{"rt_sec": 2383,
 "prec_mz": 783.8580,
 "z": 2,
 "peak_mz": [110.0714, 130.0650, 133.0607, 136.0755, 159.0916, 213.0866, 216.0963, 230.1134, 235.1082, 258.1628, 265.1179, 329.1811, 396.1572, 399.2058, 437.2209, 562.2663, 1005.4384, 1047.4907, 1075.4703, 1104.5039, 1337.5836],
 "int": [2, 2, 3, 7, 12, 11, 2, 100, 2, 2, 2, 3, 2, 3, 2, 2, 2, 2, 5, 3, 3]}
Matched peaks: 133.0607 y1 +N; 230.1134 y2 +P; 329.1811 y3 +V; 1075.4703 b11; 213.0866 y2-17; 1005.4384 y10-17; 235.1082 AY internal; 136.0755 imm. Y
Peptide call: DKEATDGMGVAYVPN
Probability correct: 90%
Molecular formula: C66H103N17O25S; Calculated monoisotopic mass: 1565.7032 Da; Peptide ends: one end was not made by the enzyme; Order taken from the database: D1-A11

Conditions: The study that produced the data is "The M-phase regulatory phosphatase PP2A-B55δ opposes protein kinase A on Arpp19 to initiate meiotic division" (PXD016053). Sampled organism(s): Xenopus laevis. Enzymatic digestion was performed using trypsin. Recorded on Q Exactive Plus.